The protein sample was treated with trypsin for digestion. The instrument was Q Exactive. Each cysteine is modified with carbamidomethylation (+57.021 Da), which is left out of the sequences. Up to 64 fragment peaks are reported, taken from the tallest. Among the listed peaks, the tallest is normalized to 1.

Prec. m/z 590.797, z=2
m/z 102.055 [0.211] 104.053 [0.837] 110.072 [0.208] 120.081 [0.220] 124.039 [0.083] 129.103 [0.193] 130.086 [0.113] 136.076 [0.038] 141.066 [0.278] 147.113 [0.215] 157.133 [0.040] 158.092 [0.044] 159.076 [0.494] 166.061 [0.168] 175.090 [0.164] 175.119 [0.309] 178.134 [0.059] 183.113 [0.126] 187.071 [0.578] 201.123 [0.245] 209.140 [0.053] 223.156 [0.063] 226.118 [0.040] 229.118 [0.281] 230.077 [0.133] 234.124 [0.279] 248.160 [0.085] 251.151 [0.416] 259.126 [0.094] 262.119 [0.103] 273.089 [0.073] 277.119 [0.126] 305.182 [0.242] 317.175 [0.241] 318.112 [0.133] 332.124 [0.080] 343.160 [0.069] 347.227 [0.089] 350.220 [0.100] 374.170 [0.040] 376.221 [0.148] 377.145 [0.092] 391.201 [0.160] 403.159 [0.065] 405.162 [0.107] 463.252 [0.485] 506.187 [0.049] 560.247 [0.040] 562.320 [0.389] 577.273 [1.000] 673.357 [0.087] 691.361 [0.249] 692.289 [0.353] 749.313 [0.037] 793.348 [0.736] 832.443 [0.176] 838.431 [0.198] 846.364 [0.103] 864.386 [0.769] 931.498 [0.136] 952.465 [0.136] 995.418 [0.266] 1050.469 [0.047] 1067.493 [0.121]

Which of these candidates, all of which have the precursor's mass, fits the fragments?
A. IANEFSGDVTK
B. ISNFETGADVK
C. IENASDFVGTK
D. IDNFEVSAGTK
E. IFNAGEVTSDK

D, i.e. IDNFEVSAGTK. Per candidate, the matched b and y ions number 4 for A, 3 for B, 4 for C, 12 for D and 2 for E.

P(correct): 0.99
Fragment ions:
463.25 → y5
562.32 → y6
229.12 → b2
691.36 → y7
201.12 → a2
305.18 → y3
120.08 → imm(F)
147.11 → y1
102.06 → imm(E)
838.43 → y8
129.10 → y1-H2O
376.22 → y4
952.47 → y9
1067.49 → y10
130.09 → y1-NH3
377.15 → int(DNF)
673.36 → y7-H2O
248.16 → y2
343.16 → b3
506.19 → int(DNFE)
1050.47 → y10-NH3
Probably co-isolated: GEMATDWSER [z=2] - y1 175.12, b2 187.07, b3 318.11, y4 577.27, y6 793.35, y7 864.39, y8 995.42